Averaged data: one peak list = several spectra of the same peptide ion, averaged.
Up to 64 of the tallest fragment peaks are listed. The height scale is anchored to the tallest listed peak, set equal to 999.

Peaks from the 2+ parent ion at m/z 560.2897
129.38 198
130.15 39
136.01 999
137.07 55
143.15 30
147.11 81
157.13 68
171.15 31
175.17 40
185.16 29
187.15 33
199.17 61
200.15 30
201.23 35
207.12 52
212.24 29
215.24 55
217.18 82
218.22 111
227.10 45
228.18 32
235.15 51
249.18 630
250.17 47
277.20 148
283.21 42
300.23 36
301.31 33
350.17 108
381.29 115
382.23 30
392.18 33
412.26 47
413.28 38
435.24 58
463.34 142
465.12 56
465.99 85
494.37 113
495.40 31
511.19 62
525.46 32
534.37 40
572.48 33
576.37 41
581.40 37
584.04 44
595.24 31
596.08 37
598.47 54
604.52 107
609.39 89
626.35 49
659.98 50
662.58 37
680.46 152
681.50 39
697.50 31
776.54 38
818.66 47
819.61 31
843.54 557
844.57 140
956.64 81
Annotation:
y1 +K 147.11
y2 +A 218.22
y3 +Y 381.29
y4 +L 494.37
y5 +D 609.39
y6 +A 680.46
y7 +Y 843.54
y8 +L 956.64
b2 +YL 277.20
b5 +YAD 626.35
y2-NH3 201.23
a2 249.18
a3 412.26
y3 13C 382.23
y4 13C 495.40
y6 13C 681.50
y7 13C 844.57
Peptide matches:
#1 YLYADLYAK, 0.99
Modified residues: none; Calculated monoisotopic mass: 1118.5648 Da; Intensity explained: 42%; Bonds covered: 8 of 8

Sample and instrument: The origin of the sample is Zea mays. Peptide fragmentation: HCD. Fragment tolerance: 0.5 m/z.